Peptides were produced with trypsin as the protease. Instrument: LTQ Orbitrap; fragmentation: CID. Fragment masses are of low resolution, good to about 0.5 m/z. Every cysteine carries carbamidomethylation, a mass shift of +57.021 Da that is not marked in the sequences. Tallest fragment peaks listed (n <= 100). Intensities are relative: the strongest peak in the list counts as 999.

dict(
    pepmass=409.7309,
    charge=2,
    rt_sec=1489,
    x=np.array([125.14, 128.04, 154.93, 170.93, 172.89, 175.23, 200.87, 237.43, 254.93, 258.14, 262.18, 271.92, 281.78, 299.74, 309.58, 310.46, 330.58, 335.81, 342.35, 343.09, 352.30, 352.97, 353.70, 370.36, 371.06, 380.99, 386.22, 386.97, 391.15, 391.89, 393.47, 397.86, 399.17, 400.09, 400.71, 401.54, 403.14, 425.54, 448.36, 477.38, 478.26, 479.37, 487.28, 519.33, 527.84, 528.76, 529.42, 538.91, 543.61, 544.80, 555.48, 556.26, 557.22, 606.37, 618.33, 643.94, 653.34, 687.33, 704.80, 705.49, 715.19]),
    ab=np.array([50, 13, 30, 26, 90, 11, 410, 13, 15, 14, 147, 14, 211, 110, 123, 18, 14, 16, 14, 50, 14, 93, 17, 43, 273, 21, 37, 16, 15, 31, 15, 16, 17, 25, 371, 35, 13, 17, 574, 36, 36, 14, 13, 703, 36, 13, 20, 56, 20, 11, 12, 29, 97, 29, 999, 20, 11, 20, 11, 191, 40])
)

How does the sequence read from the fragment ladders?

The uncharged mass of the precursor at m/z 409.7309 (2+) is 817.447 Da.

Reading the y ions from the C-terminus, with water plus a proton (19.018) as the start:
y2 262.18: +243.16 = perhaps D + K/Q, or E + N, or G + W, or R + S (order unknown)
y3 448.36: +186.18 = W
y4 519.33: +70.97 = A
y5 618.33: +99.00 = V
y6 705.49: +87.16 = S
Gap between the last y ion and the whole peptide (MH+): 112.96 = L/I

Reading the b ions from the N-terminus, with a proton (1.007) as the start:
b2 200.87: +199.86 = perhaps A + E, or L/I + S, or T + V (order unknown)
b4 371.06: +170.19 = perhaps A + V, or G + L/I (order unknown)
b5 557.22: +186.16 = W
Gap from the last b ion to MH+ - H2O: 243.22 = perhaps D + K/Q, or E + N, or G + W, or R + S (order unknown)

Together the steps give LSVAW[gap 243.16], with each open stretch written as its mass. Mass does not tell L from I, so L stands for either.

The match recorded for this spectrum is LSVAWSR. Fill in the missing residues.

SR accounts for the 243.16 gap (calc. 243.133).
Total: 817.445 Da calculated, 817.447 Da from the precursor.

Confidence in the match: confident
Matched peaks: 618.33 is y5, 519.33 is y4, 448.36 is y3, 200.87 is b2, 400.71 is p-H2O 2+, 371.06 is b4, 705.49 is y6, 262.18 is y2, 309.58 is y5 2+, 557.22 is b5, 352.97 is y6 2+ or b4-H2O, 172.89 is a2